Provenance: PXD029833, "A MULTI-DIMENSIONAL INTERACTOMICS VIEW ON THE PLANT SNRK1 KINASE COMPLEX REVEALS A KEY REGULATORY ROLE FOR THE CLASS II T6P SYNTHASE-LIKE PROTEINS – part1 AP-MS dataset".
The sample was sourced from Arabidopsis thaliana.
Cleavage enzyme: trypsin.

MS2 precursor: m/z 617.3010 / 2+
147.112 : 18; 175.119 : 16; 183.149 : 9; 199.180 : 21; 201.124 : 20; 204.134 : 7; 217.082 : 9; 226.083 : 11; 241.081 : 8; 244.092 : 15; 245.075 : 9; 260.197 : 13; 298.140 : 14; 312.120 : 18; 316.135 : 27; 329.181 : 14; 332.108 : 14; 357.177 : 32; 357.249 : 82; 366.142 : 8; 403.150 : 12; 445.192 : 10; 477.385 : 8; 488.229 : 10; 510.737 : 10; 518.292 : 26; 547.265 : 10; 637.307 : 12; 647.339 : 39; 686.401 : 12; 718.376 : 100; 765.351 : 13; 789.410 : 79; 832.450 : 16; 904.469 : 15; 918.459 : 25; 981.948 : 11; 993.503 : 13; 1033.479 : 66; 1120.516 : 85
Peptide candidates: {"LSDEAAEELTR": "confident, 99%"}
Modified residues: none | Chemical formula: C50H84N14O22 | Mass error: -0.8 ppm | Share of listed intensity explained: 56% | Observed mass: 1232.587 Da | Residues the ladder does not order: E8-T10
Peak annotations:
175.12,y(1)
518.29,y(4)
647.34,y(5)
718.38,y(6)
789.41,y(7)
918.46,y(8)
1033.48,y(9)
1120.52,y(10)
201.12,b(2)
445.19,b(4)
298.14,b(3)-H2O
217.08,internal DE-CO
245.08,internal DE
332.11,internal SDE
403.15,internal SDEA